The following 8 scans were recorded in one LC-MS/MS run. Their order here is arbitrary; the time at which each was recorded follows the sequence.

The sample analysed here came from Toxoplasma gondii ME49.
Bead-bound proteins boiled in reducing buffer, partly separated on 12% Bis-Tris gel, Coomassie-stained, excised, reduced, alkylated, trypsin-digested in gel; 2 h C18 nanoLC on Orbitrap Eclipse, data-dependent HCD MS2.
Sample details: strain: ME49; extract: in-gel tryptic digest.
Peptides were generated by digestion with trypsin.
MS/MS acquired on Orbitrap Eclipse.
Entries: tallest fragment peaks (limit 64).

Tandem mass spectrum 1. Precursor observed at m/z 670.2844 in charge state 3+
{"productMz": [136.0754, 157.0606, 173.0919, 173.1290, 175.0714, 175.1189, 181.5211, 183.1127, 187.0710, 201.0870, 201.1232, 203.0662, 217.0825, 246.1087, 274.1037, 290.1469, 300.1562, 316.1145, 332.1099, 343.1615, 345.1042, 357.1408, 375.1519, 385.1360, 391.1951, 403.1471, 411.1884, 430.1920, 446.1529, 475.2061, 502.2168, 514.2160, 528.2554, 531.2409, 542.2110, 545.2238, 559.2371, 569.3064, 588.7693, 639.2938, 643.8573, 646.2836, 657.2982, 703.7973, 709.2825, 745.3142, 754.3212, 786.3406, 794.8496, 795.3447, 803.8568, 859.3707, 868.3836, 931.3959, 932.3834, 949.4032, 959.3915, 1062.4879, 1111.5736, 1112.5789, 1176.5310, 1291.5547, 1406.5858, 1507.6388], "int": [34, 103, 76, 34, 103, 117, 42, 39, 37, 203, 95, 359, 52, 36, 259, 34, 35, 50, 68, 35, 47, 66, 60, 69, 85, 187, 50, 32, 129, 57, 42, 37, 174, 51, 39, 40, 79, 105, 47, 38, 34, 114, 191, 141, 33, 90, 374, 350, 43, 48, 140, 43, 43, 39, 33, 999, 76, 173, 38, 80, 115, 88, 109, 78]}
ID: SDAEVTDDNIYEEHTDR
Confidence: very strong, 99%
Also possible: nothing close
Matched peaks: 136.08 (immonium Y); 173.09 (int(AE-CO)); 173.13 (int(VT-CO)); 175.07 (a(2)); 175.12 (y(1)); 183.11 (int(VT-H2O)); 187.07 (int(DA)); 201.09 (int(AE)); 201.12 (int(VT)); 203.07 (b(2)); 217.08 (int(TD)); 246.11 (a(3)); 274.10 (b(3)); 290.15 (y(2)); 300.16 (int(AEV)); 316.11 (int(DAE)); 332.11 (int(TDD)); 343.16 (int(DNI)); 345.10 (int(DDN)); 375.15 (a(4)); 385.14 (b(4)-H2O); 391.20 (y(3)); 403.15 (b(4)); 446.15 (int(TDDN)); 475.21 (y(7)^2); 502.22 (b(5)); 528.26 (y(4)); 588.77 (y(9)^2); 646.28 (y(10)^2); 657.30 (y(5)); 703.80 (y(11)^2); 745.31 (y(12)-H2O^2); 754.32 (y(12)^2); 786.34 (y(6)); 794.85 (y(13)-H2O^2); 795.34 (y(13)-NH3^2); 803.86 (y(13)^2); 859.37 (y(14)-H2O^2); 868.38 (y(14)^2); 931.40 (y(7)-H2O); 932.38 (y(7)-NH3); 949.40 (y(7)); 1062.49 (y(8)); 1176.53 (y(9)); 1291.55 (y(10)); 1406.59 (y(11)); 1507.64 (y(12))
Elution time: 36.0 minutes

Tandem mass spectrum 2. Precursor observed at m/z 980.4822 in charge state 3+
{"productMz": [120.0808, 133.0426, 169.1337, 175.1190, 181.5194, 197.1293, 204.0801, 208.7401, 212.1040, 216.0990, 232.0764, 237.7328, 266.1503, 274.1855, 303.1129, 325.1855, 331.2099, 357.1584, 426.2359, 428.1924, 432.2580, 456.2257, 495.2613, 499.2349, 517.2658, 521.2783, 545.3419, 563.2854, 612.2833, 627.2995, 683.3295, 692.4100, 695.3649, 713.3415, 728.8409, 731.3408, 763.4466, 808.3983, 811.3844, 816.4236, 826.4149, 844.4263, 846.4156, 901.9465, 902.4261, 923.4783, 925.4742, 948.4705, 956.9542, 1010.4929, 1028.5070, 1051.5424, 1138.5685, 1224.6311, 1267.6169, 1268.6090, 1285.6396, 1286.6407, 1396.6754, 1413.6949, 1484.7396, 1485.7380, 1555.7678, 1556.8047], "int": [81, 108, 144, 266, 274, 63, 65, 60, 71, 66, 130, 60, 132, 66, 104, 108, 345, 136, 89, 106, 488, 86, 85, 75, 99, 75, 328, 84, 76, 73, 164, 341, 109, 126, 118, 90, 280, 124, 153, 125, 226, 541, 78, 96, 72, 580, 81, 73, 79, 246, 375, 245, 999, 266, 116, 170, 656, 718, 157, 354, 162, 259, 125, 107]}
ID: MPGGLTSSLPSPVC[Carbamidomethyl]AAQFSQC[Carbamidomethyl]AFLTGVR
Confidence: very strong, 99%
Also possible: nothing close
Matched peaks: 120.08 (immonium F); 133.04 (immonium C(cam)); 169.13 (int(PV-CO)); 175.12 (y(1)); 197.13 (int(PV)); 204.08 (int(C[Carbamidomethyl]A-CO)); 212.10 (int(PGG)); 216.10 (int(SQ)); 232.08 (int(C[Carbamidomethyl]A)); 274.19 (y(2)); 303.11 (int(C[Carbamidomethyl]AA)); 325.19 (int(PGGL)); 331.21 (y(3)); 357.16 (int(PVC[Carbamidomethyl])); 426.24 (int(PGGLT)); 432.26 (y(4)); 456.23 (b(5)); 499.23 (int(PVC[Carbamidomethyl]AA)); 517.27 (y(9)-H2O^2); 545.34 (y(5)); 612.28 (int(PSPVC[Carbamidomethyl]A)); 692.41 (y(6)); 731.34 (b(8)); 763.45 (y(7)); 826.41 (b(9)-H2O); 844.43 (b(9)); 923.48 (y(8)); 1010.49 (b(11)-H2O); 1028.51 (b(11)); 1051.54 (y(9)); 1138.57 (y(10)); 1224.63 (b(13)); 1267.62 (y(11)-H2O); 1268.61 (y(11)-NH3); 1285.64 (y(11)); 1286.64 (y(11) iso1); 1396.68 (y(12)-NH3); 1413.69 (y(12)); 1484.74 (y(13)); 1485.74 (y(13) iso1); 1555.77 (y(14))
Elution time: 108.5 minutes

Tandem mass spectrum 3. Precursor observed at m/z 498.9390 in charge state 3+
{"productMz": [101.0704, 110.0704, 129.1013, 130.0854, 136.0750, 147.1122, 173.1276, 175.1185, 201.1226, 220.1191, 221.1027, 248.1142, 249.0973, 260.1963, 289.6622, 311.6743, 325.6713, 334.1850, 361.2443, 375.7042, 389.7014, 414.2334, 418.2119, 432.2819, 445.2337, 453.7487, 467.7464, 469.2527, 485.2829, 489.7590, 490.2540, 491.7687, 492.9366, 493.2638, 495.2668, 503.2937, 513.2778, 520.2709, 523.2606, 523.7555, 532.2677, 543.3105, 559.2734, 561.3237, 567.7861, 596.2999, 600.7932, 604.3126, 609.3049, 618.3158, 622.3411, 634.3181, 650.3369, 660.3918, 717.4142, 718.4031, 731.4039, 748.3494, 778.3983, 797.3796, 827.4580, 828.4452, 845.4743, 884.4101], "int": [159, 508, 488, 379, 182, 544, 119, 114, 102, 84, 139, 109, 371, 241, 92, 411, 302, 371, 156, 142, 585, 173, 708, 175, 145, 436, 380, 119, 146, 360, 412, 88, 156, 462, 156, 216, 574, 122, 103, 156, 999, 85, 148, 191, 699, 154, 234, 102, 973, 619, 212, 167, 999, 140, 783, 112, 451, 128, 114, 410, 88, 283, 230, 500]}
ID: RPTGTHQGVEATLK
Confidence: very strong, 99%
Also possible: nothing close
Matched peaks: 101.07 (immonium Q); 110.07 (immonium H); 129.10 (y(1)-H2O); 130.09 (y(1)-NH3); 147.11 (y(1)); 260.20 (y(2)); 325.67 (b(6)^2); 361.24 (y(3)); 389.70 (b(7)^2); 414.23 (y(8)-H2O^2); 418.21 (b(8)^2); 432.28 (y(4)); 467.75 (b(9)^2); 485.28 (a(5)); 491.77 (y(9)^2); 492.94 (prec-H2O^3); 493.26 (prec-NH3^3); 495.27 (b(5)-H2O); 513.28 (b(5)); 523.26 (b(10)-H2O^2); 523.76 (b(10)-NH3^2); 532.27 (b(10)^2); 543.31 (y(5)-H2O); 559.27 (b(11)-NH3^2); 561.32 (y(5)); 567.79 (b(11)^2); 609.30 (b(12)-H2O^2); 618.32 (b(12)^2); 622.34 (a(6)); 650.34 (b(6)); 660.39 (y(6)); 717.41 (y(7)); 778.40 (b(7)); 827.46 (y(8)-H2O); 828.45 (y(8)-NH3); 845.47 (y(8))
Elution time: 14.3 minutes

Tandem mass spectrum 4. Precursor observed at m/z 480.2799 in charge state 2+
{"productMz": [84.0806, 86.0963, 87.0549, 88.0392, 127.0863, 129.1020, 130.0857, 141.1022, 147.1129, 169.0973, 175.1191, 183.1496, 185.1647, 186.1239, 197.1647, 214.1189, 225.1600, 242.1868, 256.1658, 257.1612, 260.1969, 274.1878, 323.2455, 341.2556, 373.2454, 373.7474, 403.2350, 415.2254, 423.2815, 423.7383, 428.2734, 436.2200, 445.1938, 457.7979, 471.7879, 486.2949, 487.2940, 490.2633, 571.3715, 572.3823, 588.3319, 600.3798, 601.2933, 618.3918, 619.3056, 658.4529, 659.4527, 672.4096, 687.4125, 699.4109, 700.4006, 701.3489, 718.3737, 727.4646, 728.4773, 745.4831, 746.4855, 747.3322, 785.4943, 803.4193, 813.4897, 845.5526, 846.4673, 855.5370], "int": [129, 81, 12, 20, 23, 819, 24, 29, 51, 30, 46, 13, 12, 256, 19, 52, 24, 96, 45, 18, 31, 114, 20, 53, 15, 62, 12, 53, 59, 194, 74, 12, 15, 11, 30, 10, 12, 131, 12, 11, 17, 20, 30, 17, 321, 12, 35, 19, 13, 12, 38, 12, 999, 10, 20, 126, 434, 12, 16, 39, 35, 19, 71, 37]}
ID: LKVESEVR
Confidence: very strong, 99%
Also possible: nothing close
Matched peaks: 84.08 (immonium K-NH3); 86.10 (immonium L/I); 175.12 (y(1)); 225.16 (b(2)-NH3); 242.19 (b(2)); 257.16 (y(2)-NH3); 274.19 (y(2)); 323.25 (b(3)-H2O); 341.26 (b(3)); 403.24 (y(3)); 415.23 (y(7)-NH3^2); 423.74 (y(7)^2); 445.19 (int(VESE)); 490.26 (y(4)); 601.29 (y(5)-H2O); 619.31 (y(5)); 701.35 (y(6)-NH3); 718.37 (y(6)); 846.47 (y(7))
Elution time: 16.2 minutes

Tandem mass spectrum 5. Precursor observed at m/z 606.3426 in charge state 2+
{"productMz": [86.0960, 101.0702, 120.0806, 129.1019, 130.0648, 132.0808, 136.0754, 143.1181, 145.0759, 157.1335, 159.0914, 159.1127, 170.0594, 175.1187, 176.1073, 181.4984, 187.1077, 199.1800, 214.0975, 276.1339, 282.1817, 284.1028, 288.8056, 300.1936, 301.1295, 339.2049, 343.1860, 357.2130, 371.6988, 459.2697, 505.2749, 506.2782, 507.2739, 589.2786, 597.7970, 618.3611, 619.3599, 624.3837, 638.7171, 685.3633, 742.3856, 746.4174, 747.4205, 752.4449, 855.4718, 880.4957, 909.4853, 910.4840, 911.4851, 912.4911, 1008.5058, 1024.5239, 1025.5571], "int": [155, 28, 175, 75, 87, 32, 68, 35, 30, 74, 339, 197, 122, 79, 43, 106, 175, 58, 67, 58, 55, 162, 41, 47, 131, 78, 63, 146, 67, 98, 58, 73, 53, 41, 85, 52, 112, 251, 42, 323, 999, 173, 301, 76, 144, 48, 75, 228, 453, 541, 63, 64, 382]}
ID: SVLGIGPEGAGVR
Confidence: very strong, 99%
Also possible: nothing close
Matched peaks: 86.10 (immonium L/I); 159.11 (a(2)); 175.12 (y(1)); 187.11 (b(2)); 282.18 (b(3)-H2O); 300.19 (b(3)); 339.20 (b(4)-H2O); 343.19 (y(7)^2); 357.21 (b(4)); 371.70 (y(8)^2); 459.27 (y(5)); 685.36 (y(7)); 742.39 (y(8)); 855.47 (y(9)); 912.49 (y(10))
Elution time: 57.8 minutes

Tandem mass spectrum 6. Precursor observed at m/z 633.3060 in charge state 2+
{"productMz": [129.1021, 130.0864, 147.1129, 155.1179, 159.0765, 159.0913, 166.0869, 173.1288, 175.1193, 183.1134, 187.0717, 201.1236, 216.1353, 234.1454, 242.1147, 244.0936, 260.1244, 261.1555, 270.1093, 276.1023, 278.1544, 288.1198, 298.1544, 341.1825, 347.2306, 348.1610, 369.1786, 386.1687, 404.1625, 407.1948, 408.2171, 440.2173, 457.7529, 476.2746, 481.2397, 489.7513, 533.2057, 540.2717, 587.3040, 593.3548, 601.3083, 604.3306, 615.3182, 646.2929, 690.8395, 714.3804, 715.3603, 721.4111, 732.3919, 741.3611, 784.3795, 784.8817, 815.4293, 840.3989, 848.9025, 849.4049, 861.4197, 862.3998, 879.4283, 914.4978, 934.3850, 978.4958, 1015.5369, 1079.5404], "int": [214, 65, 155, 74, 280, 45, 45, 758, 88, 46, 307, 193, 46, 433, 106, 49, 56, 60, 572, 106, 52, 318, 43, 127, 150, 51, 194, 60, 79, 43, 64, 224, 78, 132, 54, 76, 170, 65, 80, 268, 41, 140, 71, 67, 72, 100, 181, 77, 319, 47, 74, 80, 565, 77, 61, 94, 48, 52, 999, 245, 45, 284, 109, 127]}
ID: DATVM[Oxidation]QQEISK
Confidence: very strong, 99%
Also possible: nothing close
Matched peaks: 129.10 (y(1)-H2O); 130.09 (y(1)-NH3); 147.11 (y(1)); 159.08 (a(2)); 173.13 (int(TV-CO)); 183.11 (int(TV-H2O)); 187.07 (b(2)); 201.12 (int(TV)); 216.14 (y(2)-H2O); 234.15 (y(2)); 260.12 (a(3)); 270.11 (b(3)-H2O); 276.10 (int(M[Oxidation]Q)); 288.12 (b(3)); 347.23 (y(3)); 348.16 (int(TVM[Oxidation])); 369.18 (b(4)-H2O); 386.17 (int(QQE)); 404.16 (int(M[Oxidation]QQ)); 408.22 (y(7)-CH4SO^2); 440.22 (y(7)^2); 457.75 (y(8)-CH4SO^2); 476.27 (y(4)); 481.24 (y(8)-NH3^2); 489.75 (y(8)^2); 533.21 (int(M[Oxidation]QQE)); 540.27 (y(9)^2); 587.30 (y(5)-NH3); 601.31 (prec-CH4SO^2); 604.33 (y(5)); 714.38 (y(6)-H2O); 715.36 (y(6)-NH3); 732.39 (y(6)); 815.43 (y(7)-CH4SO); 861.42 (y(7)-H2O); 862.40 (y(7)-NH3); 879.43 (y(7)); 914.50 (y(8)-CH4SO); 978.50 (y(8)); 1079.54 (y(9))
Elution time: 17.7 minutes

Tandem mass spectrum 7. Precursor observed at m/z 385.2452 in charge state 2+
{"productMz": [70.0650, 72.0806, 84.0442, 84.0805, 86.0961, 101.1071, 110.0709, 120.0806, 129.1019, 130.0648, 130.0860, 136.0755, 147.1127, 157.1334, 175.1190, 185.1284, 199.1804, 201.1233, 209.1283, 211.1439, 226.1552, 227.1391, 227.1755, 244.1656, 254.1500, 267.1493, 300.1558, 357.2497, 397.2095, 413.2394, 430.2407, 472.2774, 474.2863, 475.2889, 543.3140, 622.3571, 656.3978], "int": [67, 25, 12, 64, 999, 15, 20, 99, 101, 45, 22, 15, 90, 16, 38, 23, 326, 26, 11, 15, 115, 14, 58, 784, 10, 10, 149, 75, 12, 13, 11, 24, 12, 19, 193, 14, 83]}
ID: LLADIPK
Confidence: very strong, 99%
Also possible: nothing close
Matched peaks: 70.07 (immonium P); 84.08 (immonium K-NH3); 86.10 (immonium L/I); 101.11 (immonium K); 129.10 (y(1)-H2O); 130.09 (y(1)-NH3); 147.11 (y(1)); 157.13 (int(LA-CO)); 185.13 (int(LA)); 199.18 (a(2)); 211.14 (int(IP)); 226.16 (y(2)-H2O); 227.14 (y(2)-NH3); 227.18 (b(2)); 244.17 (y(2)); 300.16 (int(LAD)); 357.25 (y(3)); 397.21 (int(ADIP)); 413.24 (b(4)); 472.28 (y(4)); 543.31 (y(5)); 656.40 (y(6))
Elution time: 43.1 minutes

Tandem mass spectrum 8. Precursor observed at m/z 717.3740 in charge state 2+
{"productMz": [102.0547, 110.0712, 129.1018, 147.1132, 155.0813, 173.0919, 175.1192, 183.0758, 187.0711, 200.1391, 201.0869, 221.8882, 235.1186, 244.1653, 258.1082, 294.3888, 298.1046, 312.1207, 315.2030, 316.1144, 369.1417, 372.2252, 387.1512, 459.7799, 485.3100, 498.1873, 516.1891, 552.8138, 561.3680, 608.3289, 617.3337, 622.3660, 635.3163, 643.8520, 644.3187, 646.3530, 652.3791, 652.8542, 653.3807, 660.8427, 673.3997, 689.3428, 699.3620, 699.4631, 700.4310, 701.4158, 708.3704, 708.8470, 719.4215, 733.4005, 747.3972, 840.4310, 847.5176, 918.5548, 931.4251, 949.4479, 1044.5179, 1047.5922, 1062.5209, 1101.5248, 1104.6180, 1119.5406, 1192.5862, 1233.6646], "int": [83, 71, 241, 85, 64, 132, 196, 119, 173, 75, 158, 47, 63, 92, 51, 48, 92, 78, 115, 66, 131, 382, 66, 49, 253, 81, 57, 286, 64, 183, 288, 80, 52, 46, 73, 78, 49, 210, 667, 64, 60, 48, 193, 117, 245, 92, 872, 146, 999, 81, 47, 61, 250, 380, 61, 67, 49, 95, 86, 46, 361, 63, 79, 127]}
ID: EAEGEAKPHLGPAK
Confidence: very strong, 99%
Also possible: nothing close
Matched peaks: 102.05 (a(1)); 110.07 (immonium H); 129.10 (y(1)-H2O); 147.11 (y(1)); 155.08 (int(GP)); 173.09 (a(2)); 183.08 (b(2)-H2O); 187.07 (int(EG)); 200.14 (y(2)-H2O); 201.09 (b(2)); 235.12 (int(PH)); 258.11 (int(AEG)); 298.10 (int(EGE-H2O)); 312.12 (b(3)-H2O); 315.20 (y(3)); 316.11 (int(EGE)); 369.14 (b(4)-H2O); 372.23 (y(4)); 387.15 (b(4)); 459.78 (y(9)^2); 485.31 (y(5)); 498.19 (b(5)-H2O); 516.19 (b(5)); 552.81 (y(11)^2); 608.33 (y(12)-H2O^2); 617.33 (y(12)^2); 622.37 (y(6)); 635.32 (b(13)-H2O^2); 643.85 (y(13)-H2O^2); 644.32 (b(13)^2); 652.85 (y(13)^2); 708.37 (prec-H2O^2); 719.42 (y(7)); 847.52 (y(8)); 918.55 (y(9)); 931.43 (b(9)-H2O); 949.45 (b(9)); 1044.52 (b(10)-H2O); 1047.59 (y(10)); 1062.52 (b(10)); 1101.52 (b(11)-H2O); 1104.62 (y(11)); 1119.54 (b(11)); 1233.66 (y(12))
Elution time: 14.0 minutes